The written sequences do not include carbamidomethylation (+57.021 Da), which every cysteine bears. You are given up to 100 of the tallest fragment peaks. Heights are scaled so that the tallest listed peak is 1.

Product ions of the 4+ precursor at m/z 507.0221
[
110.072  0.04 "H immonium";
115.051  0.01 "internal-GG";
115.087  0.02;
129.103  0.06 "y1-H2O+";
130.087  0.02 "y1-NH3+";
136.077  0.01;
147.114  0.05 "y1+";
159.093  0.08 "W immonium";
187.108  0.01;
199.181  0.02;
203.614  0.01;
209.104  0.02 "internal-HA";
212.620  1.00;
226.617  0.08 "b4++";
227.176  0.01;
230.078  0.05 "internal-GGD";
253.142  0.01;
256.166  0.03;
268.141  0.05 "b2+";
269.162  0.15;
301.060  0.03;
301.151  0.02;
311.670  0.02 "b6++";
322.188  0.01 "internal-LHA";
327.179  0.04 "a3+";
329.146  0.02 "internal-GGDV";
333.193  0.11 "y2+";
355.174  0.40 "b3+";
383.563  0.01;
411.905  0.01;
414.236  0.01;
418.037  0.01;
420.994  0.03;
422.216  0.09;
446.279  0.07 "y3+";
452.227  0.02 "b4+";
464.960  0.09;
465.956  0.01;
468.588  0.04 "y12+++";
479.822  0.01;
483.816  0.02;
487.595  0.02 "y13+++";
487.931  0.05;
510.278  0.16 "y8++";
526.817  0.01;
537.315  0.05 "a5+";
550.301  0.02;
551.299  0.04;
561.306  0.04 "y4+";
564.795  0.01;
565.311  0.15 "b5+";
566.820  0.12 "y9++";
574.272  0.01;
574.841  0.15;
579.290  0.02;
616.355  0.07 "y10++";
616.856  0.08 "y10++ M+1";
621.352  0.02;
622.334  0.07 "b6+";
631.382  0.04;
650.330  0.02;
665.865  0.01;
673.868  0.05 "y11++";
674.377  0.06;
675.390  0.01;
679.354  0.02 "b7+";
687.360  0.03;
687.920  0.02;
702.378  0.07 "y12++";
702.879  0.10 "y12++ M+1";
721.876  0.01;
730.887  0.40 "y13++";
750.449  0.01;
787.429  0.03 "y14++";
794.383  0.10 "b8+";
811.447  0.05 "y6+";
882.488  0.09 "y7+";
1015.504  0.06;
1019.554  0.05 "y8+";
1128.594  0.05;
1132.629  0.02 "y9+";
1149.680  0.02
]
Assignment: (pyro)-QRSPLGGDVLHAHLDIWK
Match probability: 0.99
Modifications: cyclisation to pyroglutamate on the N-terminus; Calculated mass: 2024.0592 Da; Precursor mass error: +0.0 ppm; Bonds covered: 15 of 17; Source protein: SAM pointed domain-containing Ets transcription factor (SPDEF, O95238); Protein positions: 193-210; Organism: Homo sapiens; Measured neutral mass: 2024.059 Da; Residues whose order the peaks leave open: Q1-R2, H13-L14

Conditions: Source species: Homo sapiens. The digesting enzyme was trypsin. Fragmentation was carried out by HCD.